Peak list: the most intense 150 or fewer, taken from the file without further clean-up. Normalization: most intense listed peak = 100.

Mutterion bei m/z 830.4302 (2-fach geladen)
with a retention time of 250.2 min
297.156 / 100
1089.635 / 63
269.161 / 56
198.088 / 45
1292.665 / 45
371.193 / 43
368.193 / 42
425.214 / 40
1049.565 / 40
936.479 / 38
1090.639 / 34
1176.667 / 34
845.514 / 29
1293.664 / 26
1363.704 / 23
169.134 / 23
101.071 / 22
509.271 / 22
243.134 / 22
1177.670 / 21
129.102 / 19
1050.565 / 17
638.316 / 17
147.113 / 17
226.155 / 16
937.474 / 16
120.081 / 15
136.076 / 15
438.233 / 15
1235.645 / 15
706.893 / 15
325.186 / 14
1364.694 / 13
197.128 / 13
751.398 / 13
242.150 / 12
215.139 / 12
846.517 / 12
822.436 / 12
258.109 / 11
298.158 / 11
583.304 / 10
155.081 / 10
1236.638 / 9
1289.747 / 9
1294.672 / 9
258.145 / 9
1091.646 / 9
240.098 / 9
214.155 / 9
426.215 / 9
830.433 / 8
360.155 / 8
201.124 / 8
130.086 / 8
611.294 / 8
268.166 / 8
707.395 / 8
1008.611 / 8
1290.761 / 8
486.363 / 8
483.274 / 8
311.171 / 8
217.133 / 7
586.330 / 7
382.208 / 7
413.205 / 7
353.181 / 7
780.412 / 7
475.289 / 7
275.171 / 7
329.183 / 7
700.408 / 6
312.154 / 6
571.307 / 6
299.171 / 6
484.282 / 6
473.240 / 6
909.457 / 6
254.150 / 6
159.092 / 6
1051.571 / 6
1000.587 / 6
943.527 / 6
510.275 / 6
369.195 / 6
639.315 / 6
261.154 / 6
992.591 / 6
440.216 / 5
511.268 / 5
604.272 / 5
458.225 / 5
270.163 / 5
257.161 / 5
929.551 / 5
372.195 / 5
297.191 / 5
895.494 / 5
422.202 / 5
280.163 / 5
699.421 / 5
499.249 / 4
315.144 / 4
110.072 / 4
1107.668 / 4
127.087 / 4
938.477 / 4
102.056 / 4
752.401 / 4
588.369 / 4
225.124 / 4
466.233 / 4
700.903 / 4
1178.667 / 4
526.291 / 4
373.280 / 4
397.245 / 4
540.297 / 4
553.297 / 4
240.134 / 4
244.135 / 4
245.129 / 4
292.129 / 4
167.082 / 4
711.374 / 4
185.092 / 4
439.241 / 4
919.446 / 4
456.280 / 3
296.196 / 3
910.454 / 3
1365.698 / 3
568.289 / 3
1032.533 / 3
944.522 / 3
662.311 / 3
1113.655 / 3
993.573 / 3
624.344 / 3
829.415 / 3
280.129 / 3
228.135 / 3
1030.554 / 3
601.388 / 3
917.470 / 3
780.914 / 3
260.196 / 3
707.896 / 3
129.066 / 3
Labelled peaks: y1 = 147.113, y2 = 275.171, y3 = 438.233, y4 = 509.271, y5 = 638.316, y6 = 751.398, y7 = 822.436, y8 = 936.479, y9 = 1049.565, y10 = 1235.645, y11 = 1292.665, y12 = 1363.704, y14²⁺ = 780.412, b2 = 198.088, b3 = 297.156, b4 = 368.193, b5 = 425.214, b6 = 611.294, b9 = 909.457, y1-H2O = 129.102, y1-NH3 = 130.086, y2-H2O = 257.161, y2-NH3 = 258.145, y8-NH3 = 919.446, y9-NH3 = 1032.533, a3 = 269.161, parent²⁺ = 830.433, int(AG) = 129.066, int(PV-CO) = 169.134, int(PV) = 197.128, int(LE-CO) = 215.139, int(LE-H2O) = 225.124, int(IN) = 228.135, int(LE) = 243.134, int(PVA) = 268.166, int(YQ) = 292.129, int(INA) = 299.171, int(AGW) = 315.144, int(PVAG) = 325.186, int(PVAGW) = 511.268, Q immonium = 101.071, E immonium = 102.056, Y immonium = 136.076, W immonium = 159.092, int(LE) isotope = 244.135, a3 isotope = 270.163, b3 isotope = 298.158, b4 isotope = 369.195, b5 isotope = 426.215, y4 isotope = 510.275, y5 isotope = 639.315, y6 isotope = 752.401, y14²⁺ isotope = 780.914, b9 isotope = 910.454, y8 isotope = 937.474, y8 2nd isotope = 938.477, y9 isotope = 1050.565, y9 2nd isotope = 1051.571, y10 isotope = 1236.638, y11 isotope = 1293.664, y11 2nd isotope = 1294.672
ID: [Carbamyl]-GPVAGWINALEAYQK
Est. probability: 99%
Calculated mass: 1658.8417 Da | Mass error: +2.5 ppm | Matched intensity: 56% | Bonds covered: 14 of 14 | Neutral mass: 1658.846 Da

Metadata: organism=Homo sapiens. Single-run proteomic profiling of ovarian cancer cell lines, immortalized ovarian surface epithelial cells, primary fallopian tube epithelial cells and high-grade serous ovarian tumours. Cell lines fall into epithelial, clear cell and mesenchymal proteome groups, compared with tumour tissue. Conditions of this sample: material: cell line; strain: SNU119. The protease here was trypsin. Ion dissociation was performed by HCD.